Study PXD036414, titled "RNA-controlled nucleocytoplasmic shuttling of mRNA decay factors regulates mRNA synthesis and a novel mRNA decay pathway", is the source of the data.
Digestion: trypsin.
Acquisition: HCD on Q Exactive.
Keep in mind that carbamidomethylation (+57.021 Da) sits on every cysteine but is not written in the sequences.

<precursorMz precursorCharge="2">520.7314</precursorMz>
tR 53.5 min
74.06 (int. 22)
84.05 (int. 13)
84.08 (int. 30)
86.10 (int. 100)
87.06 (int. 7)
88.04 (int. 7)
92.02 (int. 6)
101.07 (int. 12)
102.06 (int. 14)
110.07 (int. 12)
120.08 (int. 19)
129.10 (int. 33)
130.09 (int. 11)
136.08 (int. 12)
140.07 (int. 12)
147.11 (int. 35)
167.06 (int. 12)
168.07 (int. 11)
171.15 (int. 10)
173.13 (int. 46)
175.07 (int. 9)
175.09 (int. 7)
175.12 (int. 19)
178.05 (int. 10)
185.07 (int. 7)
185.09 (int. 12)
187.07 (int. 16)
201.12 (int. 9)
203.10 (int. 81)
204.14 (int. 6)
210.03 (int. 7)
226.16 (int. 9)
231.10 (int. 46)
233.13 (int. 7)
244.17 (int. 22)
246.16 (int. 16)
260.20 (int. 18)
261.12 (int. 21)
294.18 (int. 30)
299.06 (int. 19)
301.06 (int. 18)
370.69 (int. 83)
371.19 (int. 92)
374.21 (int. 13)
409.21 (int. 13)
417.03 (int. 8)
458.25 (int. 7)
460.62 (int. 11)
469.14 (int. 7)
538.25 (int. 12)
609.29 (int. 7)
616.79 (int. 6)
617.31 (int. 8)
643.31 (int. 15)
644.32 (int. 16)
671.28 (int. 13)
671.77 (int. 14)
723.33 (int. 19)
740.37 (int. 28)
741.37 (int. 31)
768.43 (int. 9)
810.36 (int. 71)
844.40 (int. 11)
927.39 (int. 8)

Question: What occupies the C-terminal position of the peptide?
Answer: K, lysine.

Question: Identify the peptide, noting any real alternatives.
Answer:
1. TESNAEDFK - very strong

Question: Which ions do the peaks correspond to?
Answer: a2+ 203.10, y7+ 810.36, b2+ 231.10, y1+ 147.11, y1-H2O+ 129.10, y2+ 294.18, Imm-K-NH3 84.08, a1+ 74.06, y6+ 723.33, Imm-F 120.08, Imm-E 102.06, Imm-E-H2O 84.05, y3+ 409.21, y4+ 538.25, y1-NH3+ 130.09, Imm-D 88.04, Imm-N 87.06, y5+ 609.29

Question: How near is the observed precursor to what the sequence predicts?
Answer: Referenced to the computed m/z of 520.7302, the error is +2.3 ppm.

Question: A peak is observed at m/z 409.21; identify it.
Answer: The ion y3+ accounts for m/z 409.21: the last 3 residues (DFK), charge 1+.